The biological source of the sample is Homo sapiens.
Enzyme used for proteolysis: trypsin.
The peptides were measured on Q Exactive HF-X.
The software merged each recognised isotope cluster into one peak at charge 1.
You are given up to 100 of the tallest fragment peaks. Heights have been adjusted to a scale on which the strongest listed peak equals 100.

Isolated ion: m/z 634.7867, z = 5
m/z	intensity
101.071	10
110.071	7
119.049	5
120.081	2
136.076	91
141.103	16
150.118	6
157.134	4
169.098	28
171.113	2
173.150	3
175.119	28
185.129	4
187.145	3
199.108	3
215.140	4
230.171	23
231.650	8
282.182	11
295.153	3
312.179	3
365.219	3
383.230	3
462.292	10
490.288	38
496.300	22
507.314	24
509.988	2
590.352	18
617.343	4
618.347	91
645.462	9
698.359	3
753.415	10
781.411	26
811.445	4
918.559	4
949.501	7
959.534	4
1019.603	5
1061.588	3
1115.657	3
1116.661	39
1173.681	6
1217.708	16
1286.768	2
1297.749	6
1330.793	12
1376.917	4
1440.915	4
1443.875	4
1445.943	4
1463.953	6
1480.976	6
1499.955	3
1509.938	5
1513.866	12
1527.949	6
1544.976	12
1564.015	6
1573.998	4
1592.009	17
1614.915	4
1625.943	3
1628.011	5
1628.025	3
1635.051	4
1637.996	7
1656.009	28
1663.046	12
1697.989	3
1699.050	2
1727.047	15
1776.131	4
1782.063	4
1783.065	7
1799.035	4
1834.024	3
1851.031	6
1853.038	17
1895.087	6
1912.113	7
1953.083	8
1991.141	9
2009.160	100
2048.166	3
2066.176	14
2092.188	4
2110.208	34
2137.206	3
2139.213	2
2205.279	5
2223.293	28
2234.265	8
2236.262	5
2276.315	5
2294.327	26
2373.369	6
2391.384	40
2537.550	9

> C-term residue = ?
Arginine (R).

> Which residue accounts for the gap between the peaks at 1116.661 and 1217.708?
They sit 101.047 apart, and that matches threonine (T) (residue mass 101.048).

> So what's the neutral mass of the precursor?
The value is 3168.897 Da, the product of (m/z − 1.00728) and 5.

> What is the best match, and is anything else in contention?
1. (tmt)-AK(tmt)RPLM(ox)VLGSQALLTPTSADK(tmt)LR, probability 0.99

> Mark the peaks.
175.119 y1; 645.462 y3; 918.559 y6; 1019.603 y7; 1116.661 y8; 1217.708 y9; 1330.793 y10; 1443.875 y11; 1440.915 b9; 1527.949 b10; 509.988 b10³⁺; 1656.009 b11; 1727.047 b12; 1625.943 y13-NH3; 1376.917 b9-CH4SO; 1463.953 b10-CH4SO; 1509.938 b10-H2O; 1592.009 b11-CH4SO; 1637.996 b11-H2O; 1663.046 b12-CH4SO; 1776.131 b13-CH4SO; 1499.955 a10; 1628.011 a11; 1699.050 a12; 101.071 immonium Q; 230.171 tag ion

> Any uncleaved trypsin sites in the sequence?
It contains 2, located after K2 and K21.

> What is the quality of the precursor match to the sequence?
Theory gives m/z 634.7871; the error is then -0.6 ppm.